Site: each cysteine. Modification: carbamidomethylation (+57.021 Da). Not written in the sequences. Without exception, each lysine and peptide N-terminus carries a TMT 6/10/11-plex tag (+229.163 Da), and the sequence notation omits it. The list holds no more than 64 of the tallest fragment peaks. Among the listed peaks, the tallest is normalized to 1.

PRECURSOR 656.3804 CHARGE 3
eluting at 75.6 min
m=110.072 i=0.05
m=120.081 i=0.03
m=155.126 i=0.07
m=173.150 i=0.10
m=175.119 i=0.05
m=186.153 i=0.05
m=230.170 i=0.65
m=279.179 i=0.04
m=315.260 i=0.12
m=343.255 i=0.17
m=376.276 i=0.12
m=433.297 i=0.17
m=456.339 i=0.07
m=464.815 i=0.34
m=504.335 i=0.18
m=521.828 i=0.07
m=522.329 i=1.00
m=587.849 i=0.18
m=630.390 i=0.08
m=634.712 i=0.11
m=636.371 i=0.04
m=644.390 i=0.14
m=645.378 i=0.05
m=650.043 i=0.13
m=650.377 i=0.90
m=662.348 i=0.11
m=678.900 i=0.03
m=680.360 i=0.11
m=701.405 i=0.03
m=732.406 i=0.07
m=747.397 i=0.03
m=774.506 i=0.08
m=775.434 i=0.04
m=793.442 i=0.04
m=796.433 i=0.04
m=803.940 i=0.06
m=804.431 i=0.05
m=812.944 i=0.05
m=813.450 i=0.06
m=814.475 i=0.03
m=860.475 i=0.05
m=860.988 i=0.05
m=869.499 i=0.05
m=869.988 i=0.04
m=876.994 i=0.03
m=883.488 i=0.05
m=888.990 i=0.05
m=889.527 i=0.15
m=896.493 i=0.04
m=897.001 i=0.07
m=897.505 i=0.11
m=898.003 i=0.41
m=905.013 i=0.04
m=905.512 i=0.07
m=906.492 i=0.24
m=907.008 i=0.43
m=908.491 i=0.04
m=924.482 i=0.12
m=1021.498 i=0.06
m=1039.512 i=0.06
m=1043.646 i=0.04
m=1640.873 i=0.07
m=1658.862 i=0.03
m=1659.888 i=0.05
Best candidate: IIKDDM(+15.99)LCAGK
Certainty: 0.99
Mods: oxidation on M6; Chemical formula: C77[13C]12H154N17[15N]3O24S2; Explained intensity: 54%; Bonds covered: 7 of 10; Neutral mass: 1966.119 Da; Stretches of unproven order: K3-D4, M6-C8
Interpreted peaks: 230.170 is tag ion | 315.260 is a1 | 343.255 is b1 | 376.276 is y1 | 433.297 is y2 | 456.339 is b2 | 464.815 is b4^2+ | 504.335 is y3 | 522.329 is b5^2+ | 650.377 is precursor-H2O^3+ | 701.405 is int(IKDD) | 732.406 is b8^2+ | 747.397 is y9-H2O^2+ | 796.433 is b10^2+ | 803.940 is y10-H2O^2+ | 804.431 is y10-NH3^2+ | 812.944 is y10^2+ | 813.450 is y10^2+ 13C | 924.482 is y6 | 1021.498 is y7-H2O | 1039.512 is y7 | 1043.646 is b5

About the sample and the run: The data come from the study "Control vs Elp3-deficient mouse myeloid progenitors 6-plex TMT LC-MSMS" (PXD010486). Species of origin: Mus musculus. Experimental condition: material: bone marrow myeloid progenitor cells (Lineage- Sca1- Kit+); genotypes mixed: control (Elp3 floxed) and Elp3-deficient (Elp3 floxed vav-iCre), 3 each. Protein digestion was performed with trypsin. Analysis was carried out on Q Exactive.